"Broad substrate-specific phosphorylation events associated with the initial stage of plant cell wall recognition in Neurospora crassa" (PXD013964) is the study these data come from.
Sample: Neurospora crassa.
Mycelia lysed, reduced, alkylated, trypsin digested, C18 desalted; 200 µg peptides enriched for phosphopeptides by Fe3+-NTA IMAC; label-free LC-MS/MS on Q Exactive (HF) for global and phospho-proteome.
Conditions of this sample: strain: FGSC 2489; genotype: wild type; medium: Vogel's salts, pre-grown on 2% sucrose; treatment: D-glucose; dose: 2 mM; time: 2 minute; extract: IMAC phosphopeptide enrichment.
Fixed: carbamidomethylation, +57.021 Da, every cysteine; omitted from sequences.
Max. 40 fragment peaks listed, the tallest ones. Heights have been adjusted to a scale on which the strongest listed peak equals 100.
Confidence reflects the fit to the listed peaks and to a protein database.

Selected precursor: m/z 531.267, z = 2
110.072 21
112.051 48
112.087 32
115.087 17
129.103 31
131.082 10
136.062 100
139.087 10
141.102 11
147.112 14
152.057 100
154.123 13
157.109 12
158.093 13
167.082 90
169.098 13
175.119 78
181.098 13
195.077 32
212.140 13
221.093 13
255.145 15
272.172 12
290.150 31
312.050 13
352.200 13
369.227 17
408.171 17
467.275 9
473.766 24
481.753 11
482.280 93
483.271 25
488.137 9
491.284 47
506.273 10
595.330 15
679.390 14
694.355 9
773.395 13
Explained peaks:
| m/z | ion |
|---|---|
| 175.12 | y1 |
| 272.17 | y2 |
| 369.23 | y3 |
| 157.11 | y1-H2O |
| 158.09 | y1-NH3 |
| 255.15 | y2-NH3 |
| 352.20 | y3-NH3 |
| 679.39 | y6-H3PO4 |
| 467.28 | b4-H3PO4 |
| 595.33 | b5-H3PO4 |
| 482.28 | p-H3PO4^2 |
| 112.09 | imm R-NH3 |
Candidate sequences:
#1 RQS(ph)LQPPR - confident
Chemical formula: C41H73N16O15P | Theoretical neutral mass: 1060.5179 Da | Share of listed intensity explained: 30% | Measured neutral mass: 1060.519 Da | Order not fixed by the main ion series: R1-Q5